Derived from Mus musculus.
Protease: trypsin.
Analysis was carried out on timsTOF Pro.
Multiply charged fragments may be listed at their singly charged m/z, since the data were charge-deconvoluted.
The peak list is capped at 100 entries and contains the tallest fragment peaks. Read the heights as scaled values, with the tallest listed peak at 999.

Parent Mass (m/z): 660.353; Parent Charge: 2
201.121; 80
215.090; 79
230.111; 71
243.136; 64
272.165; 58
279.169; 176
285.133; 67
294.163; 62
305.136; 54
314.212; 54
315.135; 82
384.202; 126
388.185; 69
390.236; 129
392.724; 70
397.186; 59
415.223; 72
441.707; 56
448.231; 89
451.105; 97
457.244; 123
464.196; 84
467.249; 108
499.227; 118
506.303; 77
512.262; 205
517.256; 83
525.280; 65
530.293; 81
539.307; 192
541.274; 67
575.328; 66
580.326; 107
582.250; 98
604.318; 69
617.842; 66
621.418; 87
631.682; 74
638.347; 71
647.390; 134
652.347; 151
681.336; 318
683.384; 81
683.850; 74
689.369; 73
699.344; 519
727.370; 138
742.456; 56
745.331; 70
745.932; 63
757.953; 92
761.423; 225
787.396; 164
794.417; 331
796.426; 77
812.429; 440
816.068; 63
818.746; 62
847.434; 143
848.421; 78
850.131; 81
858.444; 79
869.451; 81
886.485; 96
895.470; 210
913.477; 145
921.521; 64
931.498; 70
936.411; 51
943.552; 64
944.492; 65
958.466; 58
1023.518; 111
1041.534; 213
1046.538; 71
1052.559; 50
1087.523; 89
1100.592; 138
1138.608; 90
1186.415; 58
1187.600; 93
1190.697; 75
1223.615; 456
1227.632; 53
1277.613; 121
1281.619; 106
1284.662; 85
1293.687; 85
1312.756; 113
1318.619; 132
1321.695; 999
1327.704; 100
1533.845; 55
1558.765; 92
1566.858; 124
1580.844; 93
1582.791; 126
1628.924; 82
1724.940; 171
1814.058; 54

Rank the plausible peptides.
FHVDISLTQFI
Certainty: confident
Not ruled out: none close

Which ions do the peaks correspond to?
279.169 → y2
285.133 → b2
384.202 → b3
448.231 → b8-18(2+)
457.244 → b8(2+)
499.227 → b4
512.262 → b9-18(2+)
681.336 → b6-18
699.344 → b6
794.417 → b7-18
812.429 → b7
895.470 → b8-18
913.477 → b8
1023.518 → b9-18
1041.534 → b9

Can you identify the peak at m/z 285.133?
The peak at m/z 285.133 comes from b2, that is, the first 2 residues (FH), charge 1+.

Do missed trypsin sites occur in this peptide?
No missed sites.

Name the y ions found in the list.
y2.

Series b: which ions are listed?
b2, b3, b4, b6, b7, b8 and b9.